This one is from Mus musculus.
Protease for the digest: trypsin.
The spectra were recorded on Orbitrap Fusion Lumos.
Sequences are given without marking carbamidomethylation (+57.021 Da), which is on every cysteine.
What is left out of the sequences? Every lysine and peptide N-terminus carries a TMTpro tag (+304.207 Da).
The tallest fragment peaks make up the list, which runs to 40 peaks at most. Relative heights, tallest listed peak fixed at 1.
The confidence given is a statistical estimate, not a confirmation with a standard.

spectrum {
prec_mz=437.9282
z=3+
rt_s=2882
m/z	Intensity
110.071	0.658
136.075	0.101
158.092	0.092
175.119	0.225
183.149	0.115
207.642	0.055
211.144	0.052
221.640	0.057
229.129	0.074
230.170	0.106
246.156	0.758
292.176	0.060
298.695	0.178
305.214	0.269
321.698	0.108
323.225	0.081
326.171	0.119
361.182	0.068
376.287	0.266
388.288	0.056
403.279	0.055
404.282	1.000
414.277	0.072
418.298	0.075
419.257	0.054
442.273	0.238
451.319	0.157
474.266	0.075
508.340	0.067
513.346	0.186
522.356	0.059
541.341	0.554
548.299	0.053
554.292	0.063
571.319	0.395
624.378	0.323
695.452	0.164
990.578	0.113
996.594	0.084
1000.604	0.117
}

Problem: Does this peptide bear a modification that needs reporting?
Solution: No, nothing to report.

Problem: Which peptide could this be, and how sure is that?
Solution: VHTVPLDAR
Estimated confidence: 0.99

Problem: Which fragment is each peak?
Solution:
m/z 110.071: imm. H
m/z 158.092: y1-NH3
m/z 175.119: y1
m/z 183.149: PL-CO internal
m/z 211.144: PL internal
m/z 229.129: y2-NH3
m/z 246.156: y2
m/z 305.214: tag ion
m/z 321.698: b3 2+
m/z 326.171: PLD internal
m/z 361.182: y3
m/z 376.287: a1
m/z 404.282: b1
m/z 474.266: y4
m/z 513.346: a2
m/z 541.341: b2
m/z 554.292: y5-NH3
m/z 571.319: y5
m/z 624.378: b3-H2O

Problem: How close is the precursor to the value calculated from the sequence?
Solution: From the calculated m/z, 437.9283, an error of -0.3 ppm follows.

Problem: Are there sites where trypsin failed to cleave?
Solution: Missed sites: 0.